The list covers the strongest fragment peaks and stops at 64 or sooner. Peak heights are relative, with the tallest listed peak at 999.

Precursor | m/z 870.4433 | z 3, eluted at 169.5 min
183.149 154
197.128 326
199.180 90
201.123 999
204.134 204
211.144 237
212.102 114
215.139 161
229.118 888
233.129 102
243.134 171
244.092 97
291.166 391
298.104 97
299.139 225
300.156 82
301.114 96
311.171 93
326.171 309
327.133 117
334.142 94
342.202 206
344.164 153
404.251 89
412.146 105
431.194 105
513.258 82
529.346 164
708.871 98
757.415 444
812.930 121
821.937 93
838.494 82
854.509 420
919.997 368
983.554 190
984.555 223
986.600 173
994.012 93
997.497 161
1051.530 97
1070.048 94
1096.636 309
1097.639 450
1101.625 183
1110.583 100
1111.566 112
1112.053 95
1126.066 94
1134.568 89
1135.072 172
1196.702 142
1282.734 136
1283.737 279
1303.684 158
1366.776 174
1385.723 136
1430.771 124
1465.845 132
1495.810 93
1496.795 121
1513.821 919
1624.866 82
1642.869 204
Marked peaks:
- y2 +GK, 204.134
- y3 +S, 291.166
- y4 +L, 404.251
- y9, 986.600
- y10 +D, 1101.625
- y12 +SD, 1303.684
- y14 +PL, 1513.821
- y14^2, 757.415
- y15 +E, 1642.869
- y15^2, 821.937
- y17^2 +PV, 919.997
- y20^2 +GEN, 1070.048
- y21^2 +E, 1134.568
- b2 +DL, 229.118
- b3 +I, 342.202
- y14-18, 1495.810
- y14-17, 1496.795
- y15-18, 1624.866
- y15-18^2, 812.930
- y21-17^2, 1126.066
- a2, 201.123
- int(PV), 197.128
- int(NP), 212.102
- int(IE-28), 215.139
- int(IE), 243.134
- int(EN), 244.092
- int(IEG), 300.156
- int(GEN), 301.114
- int(NPV), 311.171
- int(PVE), 326.171
- y21^2 iso1, 1135.072
Candidate: DLIEGENPVEPLSDDRLAELLSGK
Certainty: 90%
Modified residues: none; Chemical formula: C112H185N29O42; Error: -5.8 ppm; Explained intensity: 59%; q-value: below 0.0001; From protein: RNA polymerase sigma-54 factor (rpoN, Q8KD61); Residues: 433-456; Taxon: Chlorobaculum tepidum; Residues whose order the peaks leave open: D1-L2, G5-N7, P8-V9, P11-L12, S13-D14, R16-L20, G23-K24
Probable co-eluting peptide: LPVM[Oxidation]SVLEPLDAVALR/2 at m/z 869.99, with b2 211.144, y5 529.346, y8 854.509, y9 983.554, y10 1096.636, y12 1282.734

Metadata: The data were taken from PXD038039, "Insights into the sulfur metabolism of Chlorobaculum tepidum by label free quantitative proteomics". Sample species: Chlorobaculum tepidum TLS. Sample details: material: whole cell lysate; time: 20 hours post incubation. Proteins were proteolysed with trypsin. Fragmentation was carried out by HCD.